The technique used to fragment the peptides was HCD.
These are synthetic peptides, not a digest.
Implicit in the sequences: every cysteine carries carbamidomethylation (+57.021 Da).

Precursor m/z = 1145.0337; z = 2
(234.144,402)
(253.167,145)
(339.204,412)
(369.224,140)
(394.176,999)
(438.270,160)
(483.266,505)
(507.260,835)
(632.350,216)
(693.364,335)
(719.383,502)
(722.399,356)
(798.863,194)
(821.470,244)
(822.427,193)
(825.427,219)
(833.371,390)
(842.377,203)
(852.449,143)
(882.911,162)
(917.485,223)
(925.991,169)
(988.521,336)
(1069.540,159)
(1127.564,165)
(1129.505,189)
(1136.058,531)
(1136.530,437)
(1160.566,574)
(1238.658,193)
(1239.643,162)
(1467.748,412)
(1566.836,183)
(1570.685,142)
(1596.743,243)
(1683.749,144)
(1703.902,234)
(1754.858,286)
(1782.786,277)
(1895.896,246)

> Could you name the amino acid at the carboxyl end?
It is lysine (K).

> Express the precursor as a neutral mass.
It comes to 2288.053 Da, via (m/z − 1.00728) × 2.

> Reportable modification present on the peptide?
None to report.

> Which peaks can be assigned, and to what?
234.144 y2+
394.176 y3+
507.260 y4+
693.364 y6+
1129.505 y9+
1570.685 y14+
632.350 b5+
719.383 b6+
917.485 b8+
988.521 b9+
1160.566 b11+
798.863 b14++
1683.749 b15+
842.377 b15++
1782.786 b16+
1895.896 b17+
253.167 b2-NH3+
833.371 b15-H2O++
882.911 b16-H2O++
1136.530 precursor-NH3++

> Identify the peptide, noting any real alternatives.
1. LRQSFSPTAGDCFESVLCSK (very strong, 99%)

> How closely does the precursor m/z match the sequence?
Error -1.6 ppm vs. calculated m/z 1145.0356.

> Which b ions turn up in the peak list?
b5, b6, b8, b9, b11, b14, b15, b16 and b17.

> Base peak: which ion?
Identity of m/z 394.176: y3+ - the last 3 residues (CSK), charge 1+.

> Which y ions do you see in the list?
y2, y3, y4, y6, y9 and y14.